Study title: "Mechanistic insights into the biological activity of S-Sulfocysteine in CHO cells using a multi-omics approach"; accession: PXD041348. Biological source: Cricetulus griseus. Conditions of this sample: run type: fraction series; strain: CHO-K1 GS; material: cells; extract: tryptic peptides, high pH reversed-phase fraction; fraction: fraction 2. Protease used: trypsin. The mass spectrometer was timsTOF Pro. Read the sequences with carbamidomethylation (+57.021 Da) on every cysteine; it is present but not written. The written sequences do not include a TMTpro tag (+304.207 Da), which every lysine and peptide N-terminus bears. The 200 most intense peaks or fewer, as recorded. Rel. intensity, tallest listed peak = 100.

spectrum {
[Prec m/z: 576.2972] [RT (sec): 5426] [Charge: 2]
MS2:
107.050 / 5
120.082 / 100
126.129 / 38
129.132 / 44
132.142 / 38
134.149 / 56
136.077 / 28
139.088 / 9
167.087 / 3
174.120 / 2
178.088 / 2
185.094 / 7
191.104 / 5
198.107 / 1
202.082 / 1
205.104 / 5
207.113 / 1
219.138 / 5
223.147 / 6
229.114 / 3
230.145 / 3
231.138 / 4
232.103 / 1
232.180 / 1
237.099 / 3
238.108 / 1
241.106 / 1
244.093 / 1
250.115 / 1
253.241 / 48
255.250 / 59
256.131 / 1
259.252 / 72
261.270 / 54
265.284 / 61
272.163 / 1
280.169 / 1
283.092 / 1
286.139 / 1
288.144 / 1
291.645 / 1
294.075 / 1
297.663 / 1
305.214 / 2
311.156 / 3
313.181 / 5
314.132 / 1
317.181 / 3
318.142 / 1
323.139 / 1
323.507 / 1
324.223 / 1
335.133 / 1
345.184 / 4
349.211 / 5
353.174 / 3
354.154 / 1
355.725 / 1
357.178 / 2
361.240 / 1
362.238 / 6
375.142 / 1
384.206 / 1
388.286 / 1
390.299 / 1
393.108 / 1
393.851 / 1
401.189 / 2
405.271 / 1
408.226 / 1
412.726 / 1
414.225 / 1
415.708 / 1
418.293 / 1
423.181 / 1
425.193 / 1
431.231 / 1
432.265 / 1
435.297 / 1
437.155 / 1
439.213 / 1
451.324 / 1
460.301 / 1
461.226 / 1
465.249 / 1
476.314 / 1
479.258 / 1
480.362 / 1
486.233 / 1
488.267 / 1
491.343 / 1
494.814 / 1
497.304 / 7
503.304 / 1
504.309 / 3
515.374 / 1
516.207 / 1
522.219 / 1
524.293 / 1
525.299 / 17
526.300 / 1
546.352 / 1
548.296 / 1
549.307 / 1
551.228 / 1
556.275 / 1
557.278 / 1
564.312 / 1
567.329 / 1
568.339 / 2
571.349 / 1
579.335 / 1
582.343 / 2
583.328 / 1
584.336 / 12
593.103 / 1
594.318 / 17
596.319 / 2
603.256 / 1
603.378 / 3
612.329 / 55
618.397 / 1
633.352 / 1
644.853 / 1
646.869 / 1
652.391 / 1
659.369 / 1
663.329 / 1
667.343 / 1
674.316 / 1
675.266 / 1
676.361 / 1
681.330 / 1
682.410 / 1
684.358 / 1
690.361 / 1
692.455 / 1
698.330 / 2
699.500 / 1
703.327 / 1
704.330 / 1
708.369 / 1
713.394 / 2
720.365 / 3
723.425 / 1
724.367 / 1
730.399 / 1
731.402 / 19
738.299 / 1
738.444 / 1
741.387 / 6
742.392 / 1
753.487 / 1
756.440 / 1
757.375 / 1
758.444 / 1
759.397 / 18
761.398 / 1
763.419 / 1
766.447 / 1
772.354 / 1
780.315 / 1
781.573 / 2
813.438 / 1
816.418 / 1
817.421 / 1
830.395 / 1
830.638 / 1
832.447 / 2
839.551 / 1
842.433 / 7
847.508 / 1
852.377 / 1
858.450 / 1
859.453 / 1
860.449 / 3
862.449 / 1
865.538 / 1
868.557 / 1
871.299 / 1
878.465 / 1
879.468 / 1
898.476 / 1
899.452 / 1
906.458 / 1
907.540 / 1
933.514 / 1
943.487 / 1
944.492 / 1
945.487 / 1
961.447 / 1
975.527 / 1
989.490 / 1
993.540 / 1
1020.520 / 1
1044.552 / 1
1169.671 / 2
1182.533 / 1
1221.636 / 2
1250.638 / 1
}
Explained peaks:
191.104 → y2
362.238 → b1
525.299 → b2
612.329 → b3
759.397 → b4
860.449 → b5
772.354 → y7-18
594.318 → b3-18
741.387 → b4-18
842.433 → b5-18
943.487 → b6-18
1044.552 → b7-18
497.304 → a2
584.336 → a3
731.402 → a4
120.082 → Imm-F
136.077 → Imm-Y
305.214 → whole tag
126.129 → reporter
129.132 → reporter
132.142 → reporter
134.149 → reporter
526.300 → b2+i
742.392 → b4-18+i
Matches:
  GYSFTTTA: firm, 98%
PTMs: only the fixed ones
Elemental formula: C46[13C]7H79N9[15N]2O17
Error: -2.8 ppm
Intensity explained: 50%
Cleavages seen: 6 of 7
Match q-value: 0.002
Order not fixed by the main ion series: T7-A8